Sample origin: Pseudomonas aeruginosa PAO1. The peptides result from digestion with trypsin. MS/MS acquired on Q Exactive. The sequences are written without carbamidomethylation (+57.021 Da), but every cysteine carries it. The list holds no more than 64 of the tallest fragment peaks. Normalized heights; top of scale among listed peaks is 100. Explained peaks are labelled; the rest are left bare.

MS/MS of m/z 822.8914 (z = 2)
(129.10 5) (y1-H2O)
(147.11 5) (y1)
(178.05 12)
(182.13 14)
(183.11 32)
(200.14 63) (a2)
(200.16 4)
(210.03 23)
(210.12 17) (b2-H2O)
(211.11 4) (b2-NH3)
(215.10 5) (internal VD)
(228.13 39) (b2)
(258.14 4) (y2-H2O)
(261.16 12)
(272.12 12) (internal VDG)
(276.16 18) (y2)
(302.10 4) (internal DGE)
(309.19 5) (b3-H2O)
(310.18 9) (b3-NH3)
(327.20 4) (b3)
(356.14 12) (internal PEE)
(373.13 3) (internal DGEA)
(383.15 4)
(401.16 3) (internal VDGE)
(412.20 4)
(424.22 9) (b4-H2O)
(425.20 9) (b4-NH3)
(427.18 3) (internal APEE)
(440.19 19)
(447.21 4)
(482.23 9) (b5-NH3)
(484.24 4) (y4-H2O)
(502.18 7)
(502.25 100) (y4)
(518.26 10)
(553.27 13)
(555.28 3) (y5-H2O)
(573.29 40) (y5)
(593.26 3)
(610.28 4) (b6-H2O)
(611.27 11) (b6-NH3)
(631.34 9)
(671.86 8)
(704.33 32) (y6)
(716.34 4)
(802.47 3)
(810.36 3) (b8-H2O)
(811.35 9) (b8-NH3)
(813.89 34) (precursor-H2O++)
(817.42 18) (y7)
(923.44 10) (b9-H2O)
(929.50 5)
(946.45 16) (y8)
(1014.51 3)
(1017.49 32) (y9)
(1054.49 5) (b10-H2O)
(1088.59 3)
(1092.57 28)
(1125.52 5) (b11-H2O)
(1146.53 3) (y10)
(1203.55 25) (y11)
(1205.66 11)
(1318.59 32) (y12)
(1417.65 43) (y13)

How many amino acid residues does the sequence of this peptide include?
It contains 15 residues.

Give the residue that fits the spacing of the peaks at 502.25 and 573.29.
That is a gap of 71.04, so it matches alanine (A) (residue mass 71.04).

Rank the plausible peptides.
* QVVDGEAEIMAPEEK [0.99]
Further peaks fit a co-eluting peptide: SSQHIYAQVIAADGGK, charge 2, m/z 822.92; its peaks: y3 261.16, b4 440.19, y6 518.26, b5 553.27, b6 716.34, y10 929.50, y11 1092.57